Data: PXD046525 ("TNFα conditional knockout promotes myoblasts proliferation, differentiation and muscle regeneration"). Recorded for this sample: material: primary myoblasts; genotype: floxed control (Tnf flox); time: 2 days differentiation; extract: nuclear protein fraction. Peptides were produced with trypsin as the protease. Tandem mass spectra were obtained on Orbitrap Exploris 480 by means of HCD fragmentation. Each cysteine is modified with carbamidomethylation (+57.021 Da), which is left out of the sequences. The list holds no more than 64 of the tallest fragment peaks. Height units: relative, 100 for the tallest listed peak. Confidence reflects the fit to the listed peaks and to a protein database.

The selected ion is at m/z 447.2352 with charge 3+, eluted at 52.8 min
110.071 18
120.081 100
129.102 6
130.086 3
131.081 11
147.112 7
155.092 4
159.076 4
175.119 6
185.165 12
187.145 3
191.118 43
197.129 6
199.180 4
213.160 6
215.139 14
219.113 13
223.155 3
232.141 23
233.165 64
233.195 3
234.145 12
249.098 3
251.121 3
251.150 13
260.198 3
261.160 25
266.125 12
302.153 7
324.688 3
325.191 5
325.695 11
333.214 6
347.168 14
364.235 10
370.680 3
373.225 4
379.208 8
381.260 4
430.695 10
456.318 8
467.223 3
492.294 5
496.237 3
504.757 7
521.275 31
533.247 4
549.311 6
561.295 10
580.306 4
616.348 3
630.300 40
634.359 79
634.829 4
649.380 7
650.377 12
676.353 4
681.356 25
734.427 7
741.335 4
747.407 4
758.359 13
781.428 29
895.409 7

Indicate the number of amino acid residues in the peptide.
11 residues.

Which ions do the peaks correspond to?
110.07 is imm H, 120.08 is imm F, 175.12 is y1, 191.12 is a2, 219.11 is b2, 232.14 is y2, 347.17 is y3, 364.24 is int LLH, 379.21 is int LHQ, 492.29 is int LLHQ, 496.24 is y8-NH3++, 504.76 is y8++, 533.25 is y4, 561.30 is y9++, 630.30 is y5, 634.83 is y10++, 741.34 is y6-NH3, 758.36 is y6, 895.41 is y7

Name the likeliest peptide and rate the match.
AFLLHQPWN(+0.98)GR
Probability correct: 99%

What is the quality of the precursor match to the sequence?
Theory gives m/z 447.2350; the error is then +0.3 ppm.

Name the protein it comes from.
WD repeat-containing protein 11 (Wdr11, Q8K1X1), residues 856 to 866.

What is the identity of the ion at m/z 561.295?
Ion y9++ is the peak at m/z 561.295: the last 9 residues (LLHQPWNGR), charge 2+.